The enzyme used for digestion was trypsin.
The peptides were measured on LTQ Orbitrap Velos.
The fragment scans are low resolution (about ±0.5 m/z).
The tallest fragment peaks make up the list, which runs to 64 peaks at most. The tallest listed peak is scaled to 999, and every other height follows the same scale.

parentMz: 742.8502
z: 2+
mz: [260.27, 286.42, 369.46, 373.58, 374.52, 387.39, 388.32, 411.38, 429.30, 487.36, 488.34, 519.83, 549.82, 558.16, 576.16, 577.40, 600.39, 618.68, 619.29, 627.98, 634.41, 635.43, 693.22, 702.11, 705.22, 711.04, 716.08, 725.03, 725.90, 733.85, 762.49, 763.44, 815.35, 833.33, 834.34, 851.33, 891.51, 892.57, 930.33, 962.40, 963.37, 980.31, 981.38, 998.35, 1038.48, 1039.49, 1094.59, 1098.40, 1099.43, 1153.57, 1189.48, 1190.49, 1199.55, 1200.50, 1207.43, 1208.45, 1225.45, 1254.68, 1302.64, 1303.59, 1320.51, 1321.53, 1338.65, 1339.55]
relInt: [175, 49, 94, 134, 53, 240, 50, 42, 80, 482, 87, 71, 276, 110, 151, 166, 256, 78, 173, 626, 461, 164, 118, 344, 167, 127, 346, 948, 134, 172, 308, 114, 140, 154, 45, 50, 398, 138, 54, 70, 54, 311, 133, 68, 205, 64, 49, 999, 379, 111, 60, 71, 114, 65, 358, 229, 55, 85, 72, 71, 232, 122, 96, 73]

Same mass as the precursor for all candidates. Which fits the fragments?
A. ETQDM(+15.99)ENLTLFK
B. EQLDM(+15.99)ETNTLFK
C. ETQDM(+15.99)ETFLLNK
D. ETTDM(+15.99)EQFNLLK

D, that is, ETTDM(+15.99)EQFNLLK. Matches among the b and y ions: 3 for A, 3 for B, 8 for C and 16 for D.

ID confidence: 0.99
Fragment matches: y10^2+ at 627.98, y4 at 487.36, y5 at 634.41, y7 at 891.51, b10-H2O at 1207.43, b8-H2O at 980.31, y6 at 762.49, b11-H2O at 1320.51, b10-H2O iso1 at 1208.45, y8 at 1038.48, y2 at 260.27, prec-H2O^2+ at 733.85, b6-H2O at 705.22, y9^2+ at 577.40, y5 iso1 at 635.43, b7-H2O at 833.33, b5-H2O at 576.16, y7 iso1 at 892.57, b11-H2O iso1 at 1321.53, y6 iso1 at 763.44, y9 at 1153.57, b11 at 1338.65, y4 iso1 at 488.34, y10 at 1254.68, b4-H2O at 429.30, b11 iso1 at 1339.55, y8^2+ at 519.83, b8 at 998.35, y8 iso1 at 1039.49, b10 at 1225.45, b7 at 851.33